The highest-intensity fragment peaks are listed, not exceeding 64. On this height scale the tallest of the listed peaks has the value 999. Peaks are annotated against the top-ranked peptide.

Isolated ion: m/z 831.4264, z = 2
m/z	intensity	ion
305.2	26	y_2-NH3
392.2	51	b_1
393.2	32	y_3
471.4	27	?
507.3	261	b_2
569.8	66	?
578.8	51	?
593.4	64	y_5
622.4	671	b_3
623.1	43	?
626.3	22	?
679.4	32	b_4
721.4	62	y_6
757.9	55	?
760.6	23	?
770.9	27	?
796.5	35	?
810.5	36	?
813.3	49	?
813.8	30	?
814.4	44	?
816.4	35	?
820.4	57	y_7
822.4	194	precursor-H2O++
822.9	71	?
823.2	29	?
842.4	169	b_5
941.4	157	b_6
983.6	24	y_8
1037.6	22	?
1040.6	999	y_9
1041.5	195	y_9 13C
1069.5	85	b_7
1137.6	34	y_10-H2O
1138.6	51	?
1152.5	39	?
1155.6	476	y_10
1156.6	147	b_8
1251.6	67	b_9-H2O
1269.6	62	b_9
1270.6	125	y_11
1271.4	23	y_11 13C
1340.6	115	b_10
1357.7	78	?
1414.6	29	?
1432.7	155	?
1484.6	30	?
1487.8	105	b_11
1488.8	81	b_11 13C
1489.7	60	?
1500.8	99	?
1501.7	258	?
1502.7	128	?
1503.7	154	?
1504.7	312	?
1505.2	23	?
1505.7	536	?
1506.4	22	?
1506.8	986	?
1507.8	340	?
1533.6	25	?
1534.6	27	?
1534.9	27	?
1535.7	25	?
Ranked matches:
- (tmtpro)-SDDGYVQSLAFR	99%
Chemical formula: C67[13C]7H113N17[15N]2O24 | Precursor error: +0.1 ppm | Explained intensity: 51% | Cleavages seen: 11 of 11 | Species: Streptomyces formicae | Order taken from the database: none

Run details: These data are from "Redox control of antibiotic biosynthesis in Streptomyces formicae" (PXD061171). Organism: Streptomyces formicae. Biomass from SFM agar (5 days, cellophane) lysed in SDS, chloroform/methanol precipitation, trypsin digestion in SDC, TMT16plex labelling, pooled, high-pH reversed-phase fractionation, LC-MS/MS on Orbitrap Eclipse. Experimental condition: material: whole-cell biomass; medium: SFM agar; time: 5 days growth. Digestion was done with trypsin. Mass spectrometer Orbitrap Eclipse, fragmentation CID. Expect fragment mass errors of up to 0.5 m/z.